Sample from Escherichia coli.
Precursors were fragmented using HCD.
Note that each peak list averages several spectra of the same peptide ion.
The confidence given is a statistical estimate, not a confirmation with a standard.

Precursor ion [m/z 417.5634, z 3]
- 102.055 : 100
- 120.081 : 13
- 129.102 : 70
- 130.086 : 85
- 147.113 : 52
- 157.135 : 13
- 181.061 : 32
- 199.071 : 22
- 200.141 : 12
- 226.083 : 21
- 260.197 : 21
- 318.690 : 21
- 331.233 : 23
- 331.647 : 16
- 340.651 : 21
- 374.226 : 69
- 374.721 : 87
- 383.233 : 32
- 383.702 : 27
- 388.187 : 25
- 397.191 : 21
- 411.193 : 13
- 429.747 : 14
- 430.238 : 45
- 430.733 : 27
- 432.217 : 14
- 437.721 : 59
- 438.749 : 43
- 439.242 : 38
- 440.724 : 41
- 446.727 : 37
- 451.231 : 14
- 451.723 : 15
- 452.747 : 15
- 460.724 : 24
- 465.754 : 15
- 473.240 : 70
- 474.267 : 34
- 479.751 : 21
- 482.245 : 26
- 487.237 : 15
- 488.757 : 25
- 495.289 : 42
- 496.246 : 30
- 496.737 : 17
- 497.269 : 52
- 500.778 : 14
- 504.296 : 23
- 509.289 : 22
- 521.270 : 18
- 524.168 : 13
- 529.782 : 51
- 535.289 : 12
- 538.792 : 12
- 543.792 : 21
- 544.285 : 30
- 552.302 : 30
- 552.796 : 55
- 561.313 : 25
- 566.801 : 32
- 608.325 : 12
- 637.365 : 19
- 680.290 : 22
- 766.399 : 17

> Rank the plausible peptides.
* ENLEALLVALK plus a potassium ion in place of a proton (+37.956 Da), site not determined 0.99

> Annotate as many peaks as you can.
147.113 = y1; 260.197 = y2; 331.233 = y3; 504.296 = y9++; 561.313 = y10++; 524.168 = b4; 129.102 = y1-H2O; 130.086 = y1-NH3; 438.749 = y8-H2O++; 439.242 = y8-NH3++; 495.289 = y9-H2O++; 552.302 = y10-H2O++; 552.796 = y10-NH3++; 226.083 = b2-H2O; 102.055 = a1

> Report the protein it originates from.
Large ribosomal subunit protein uL1 (rplA, P0A7L0), residues 187 to 197.

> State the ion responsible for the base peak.
m/z 102.055 represents a1, namely the first residue (E), charge 1+, minus CO.